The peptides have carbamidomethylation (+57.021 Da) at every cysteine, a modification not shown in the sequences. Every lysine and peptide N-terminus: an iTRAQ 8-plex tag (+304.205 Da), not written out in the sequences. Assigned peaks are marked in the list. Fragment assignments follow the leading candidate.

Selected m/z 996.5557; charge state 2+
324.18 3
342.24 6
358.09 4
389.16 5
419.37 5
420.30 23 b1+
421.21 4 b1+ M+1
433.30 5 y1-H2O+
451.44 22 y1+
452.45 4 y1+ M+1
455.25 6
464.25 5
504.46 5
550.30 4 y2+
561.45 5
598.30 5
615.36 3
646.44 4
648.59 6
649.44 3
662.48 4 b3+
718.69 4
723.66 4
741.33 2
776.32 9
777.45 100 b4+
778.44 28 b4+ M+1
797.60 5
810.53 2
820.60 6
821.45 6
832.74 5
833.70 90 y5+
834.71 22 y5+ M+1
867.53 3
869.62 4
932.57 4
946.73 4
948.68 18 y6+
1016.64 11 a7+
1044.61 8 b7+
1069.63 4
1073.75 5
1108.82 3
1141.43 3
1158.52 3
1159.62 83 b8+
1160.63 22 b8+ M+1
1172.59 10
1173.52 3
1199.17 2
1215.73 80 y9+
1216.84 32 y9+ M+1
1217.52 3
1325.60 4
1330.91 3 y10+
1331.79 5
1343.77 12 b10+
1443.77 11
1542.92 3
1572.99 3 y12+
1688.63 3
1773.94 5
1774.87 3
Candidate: DLEDPGIDPSVVK, 99%
Molecular formula: C74[13C]14H146N20[15N]2O29 | Monoisotopic mass: 1991.1036 Da | Precursor neutral mass: 1991.097 Da

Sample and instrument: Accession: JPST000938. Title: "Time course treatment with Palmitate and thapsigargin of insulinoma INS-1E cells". The specimen is from Rattus rattus. Experimental condition: material: INS-1E insulinoma cells; strain: INS-1E. Digestion of the proteins employed trypsin. The spectra come from LTQ Orbitrap Velos, and fragmentation was by CID. Fragment tolerance: 0.5 m/z.